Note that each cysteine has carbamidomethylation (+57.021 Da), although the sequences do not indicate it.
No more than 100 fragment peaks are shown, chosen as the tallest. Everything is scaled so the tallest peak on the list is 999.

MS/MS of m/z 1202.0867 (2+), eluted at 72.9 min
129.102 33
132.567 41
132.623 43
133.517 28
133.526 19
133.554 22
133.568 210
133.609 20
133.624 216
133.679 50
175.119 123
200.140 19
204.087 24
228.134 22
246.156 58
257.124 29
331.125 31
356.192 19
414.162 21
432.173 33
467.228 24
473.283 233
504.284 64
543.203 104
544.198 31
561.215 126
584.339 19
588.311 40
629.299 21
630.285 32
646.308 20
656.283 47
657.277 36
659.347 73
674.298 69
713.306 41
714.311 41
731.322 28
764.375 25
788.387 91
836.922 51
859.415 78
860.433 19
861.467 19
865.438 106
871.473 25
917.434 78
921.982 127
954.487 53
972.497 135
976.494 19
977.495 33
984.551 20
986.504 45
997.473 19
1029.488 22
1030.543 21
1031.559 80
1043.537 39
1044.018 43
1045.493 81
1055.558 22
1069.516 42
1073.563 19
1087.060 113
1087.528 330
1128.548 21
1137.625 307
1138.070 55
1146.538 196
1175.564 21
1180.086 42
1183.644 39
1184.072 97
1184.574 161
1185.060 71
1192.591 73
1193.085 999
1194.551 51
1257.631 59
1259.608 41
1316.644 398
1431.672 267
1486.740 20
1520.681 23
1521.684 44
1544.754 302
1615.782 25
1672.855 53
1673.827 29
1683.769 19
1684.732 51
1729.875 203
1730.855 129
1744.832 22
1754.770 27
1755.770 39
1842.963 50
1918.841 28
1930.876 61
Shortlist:
1. ETSNELGKLDGLTQEEADNIAR, 99%
Mods: none
Elemental formula: C98H163N29O41
Backbone bonds with an ion: 16 of 21
Protein: Arginine--tRNA ligase (argS, A0A6N2UXY6)
Taxon: Bacteroides intestinalis
Observed mass: 2402.159 Da
Order taken from the database: E1-N4, G11-L12, N19-I20
Assignments:
175.12	y1
246.16	y2
473.28	y4
588.31	y5
659.35	y6
788.39	y7
917.43	y8
1045.49	y9
1146.54	y10
1316.64	y12
1431.67	y13
1544.75	y14
1672.86	y15
836.92	y15^2
1729.88	y16
865.44	y16^2
1842.96	y17
921.98	y17^2
986.50	y18^2
432.17	b4
561.22	b5
674.30	b6
731.32	b7
859.42	b8
972.50	b9
1087.53	b10
1257.63	b12
1486.74	b14
1615.78	b15
1744.83	b16
1930.88	b18
764.38	y14-NH3^2
977.50	y18-H2O^2
414.16	b4-H2O
543.20	b5-H2O
656.28	b6-H2O
657.28	b6-NH3
713.31	b7-H2O
954.49	b9-H2O
1069.52	b10-H2O
646.31	a6
1193.09	prec-H2O^2
200.14	int. NI-CO
228.13	int. NI
331.13	int. SNE

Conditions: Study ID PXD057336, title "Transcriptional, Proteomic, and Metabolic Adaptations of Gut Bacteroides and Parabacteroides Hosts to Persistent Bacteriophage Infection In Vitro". Proteolysis: trypsin. Peptides were fragmented with HCD and the spectra were recorded on Orbitrap Exploris 480.